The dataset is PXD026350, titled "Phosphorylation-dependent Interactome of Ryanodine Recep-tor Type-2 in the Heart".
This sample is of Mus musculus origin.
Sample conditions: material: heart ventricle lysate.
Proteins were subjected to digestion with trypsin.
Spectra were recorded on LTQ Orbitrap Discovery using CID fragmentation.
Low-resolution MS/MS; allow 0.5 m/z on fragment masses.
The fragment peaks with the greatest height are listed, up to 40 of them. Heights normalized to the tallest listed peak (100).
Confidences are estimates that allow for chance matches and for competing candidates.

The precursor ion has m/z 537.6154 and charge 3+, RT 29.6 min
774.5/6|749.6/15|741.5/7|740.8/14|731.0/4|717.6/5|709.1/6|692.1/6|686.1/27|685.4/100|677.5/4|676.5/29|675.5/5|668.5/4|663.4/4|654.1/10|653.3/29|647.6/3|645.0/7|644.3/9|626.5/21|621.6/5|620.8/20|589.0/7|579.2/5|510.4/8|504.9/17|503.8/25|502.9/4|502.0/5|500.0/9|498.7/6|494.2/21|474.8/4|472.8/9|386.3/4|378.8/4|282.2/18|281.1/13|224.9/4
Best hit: IQEYEKQLEKM(+15.99)R
Estimated confidence: 0.99
PTMs: oxidation on M11
Formula: C69H115N19O23S
Precursor error: +6.8 ppm
Matched intensity: 37%
Species: Mus musculus
Order not fixed by the main ion series: Y4-E5, K6-L8, E9-R12
Annotated peaks:
| m/z | ion |
|---|---|
| 579.2 | y4 |
| 474.8 | y7++ +KQL |
| 620.8 | y9++ +YE |
| 685.4 | y10++ +E |
| 749.6 | y11++ +Q |
| 500.0 | y11+++ |
| 663.4 | b5 |
| 676.5 | y10-H2O++ |